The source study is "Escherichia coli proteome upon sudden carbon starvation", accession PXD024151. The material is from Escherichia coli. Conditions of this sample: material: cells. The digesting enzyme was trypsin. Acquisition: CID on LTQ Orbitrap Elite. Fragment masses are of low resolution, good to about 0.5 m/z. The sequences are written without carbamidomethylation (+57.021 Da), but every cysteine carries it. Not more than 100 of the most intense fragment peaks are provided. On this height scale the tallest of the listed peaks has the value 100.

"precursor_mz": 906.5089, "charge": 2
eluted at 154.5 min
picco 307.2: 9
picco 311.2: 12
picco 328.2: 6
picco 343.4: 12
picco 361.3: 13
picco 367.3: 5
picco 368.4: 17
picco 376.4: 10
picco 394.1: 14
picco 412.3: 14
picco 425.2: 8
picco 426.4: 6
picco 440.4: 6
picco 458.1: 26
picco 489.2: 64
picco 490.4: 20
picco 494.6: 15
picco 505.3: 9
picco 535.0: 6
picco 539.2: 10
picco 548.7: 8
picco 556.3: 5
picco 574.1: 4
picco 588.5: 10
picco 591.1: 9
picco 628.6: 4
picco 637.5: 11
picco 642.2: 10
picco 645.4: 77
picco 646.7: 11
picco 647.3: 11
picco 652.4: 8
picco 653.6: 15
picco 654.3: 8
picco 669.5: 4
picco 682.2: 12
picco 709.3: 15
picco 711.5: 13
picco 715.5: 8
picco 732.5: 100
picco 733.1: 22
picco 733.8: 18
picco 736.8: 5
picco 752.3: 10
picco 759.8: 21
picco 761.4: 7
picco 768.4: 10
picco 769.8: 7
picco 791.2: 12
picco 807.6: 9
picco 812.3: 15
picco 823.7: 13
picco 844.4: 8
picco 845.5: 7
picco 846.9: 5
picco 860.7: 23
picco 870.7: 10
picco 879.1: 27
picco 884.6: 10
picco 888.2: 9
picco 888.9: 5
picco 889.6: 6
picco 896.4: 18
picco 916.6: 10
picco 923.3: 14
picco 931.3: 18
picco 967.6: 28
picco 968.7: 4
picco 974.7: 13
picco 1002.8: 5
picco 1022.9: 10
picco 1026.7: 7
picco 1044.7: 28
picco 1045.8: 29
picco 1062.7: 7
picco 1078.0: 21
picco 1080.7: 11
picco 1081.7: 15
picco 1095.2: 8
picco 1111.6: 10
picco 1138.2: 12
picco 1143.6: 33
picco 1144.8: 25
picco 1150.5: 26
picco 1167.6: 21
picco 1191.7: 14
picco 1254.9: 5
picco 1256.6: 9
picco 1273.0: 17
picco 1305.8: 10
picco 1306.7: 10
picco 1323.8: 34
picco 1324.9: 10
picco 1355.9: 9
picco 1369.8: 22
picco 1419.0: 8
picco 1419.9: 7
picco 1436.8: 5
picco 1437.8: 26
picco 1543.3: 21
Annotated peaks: y3 +NSR at 376.4, y4 +L at 489.2, y5 +V at 588.5, y6 +G at 645.4, y7 +S at 732.5, y9 +AL at 916.6, y10 +Q at 1044.7, y11 +V at 1143.6, y12 +L at 1256.6, y13 +V at 1355.9, b6 at 556.3, b7 +L at 669.5, b8 +V at 768.4, b9 +Q at 896.4, b10 +A at 967.6, b11 +L at 1080.7, b12 +S at 1167.6, b14 +GV at 1323.8, b15 +L at 1436.8, y7-NH3 at 715.5, y10-H2O at 1026.7, b5-NH3 at 440.4, b6-NH3 at 539.2, b7-NH3 at 652.4, b11-H2O at 1062.7, b14-H2O at 1305.8, b15-H2O at 1419.0, y4 iso1 at 490.4, b10 iso1 at 968.7, y11 iso1 at 1144.8, b14 iso1 at 1324.9
First choice: GGNIDVLVQALSGVLNSR, near certain, 99%
Theoretical neutral mass: 1810.9901 Da | Error: +7.2 ppm | Cleavages seen: 11 of 17 | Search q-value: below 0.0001 | Organism: Escherichia coli | Neutral mass: 1811.003 Da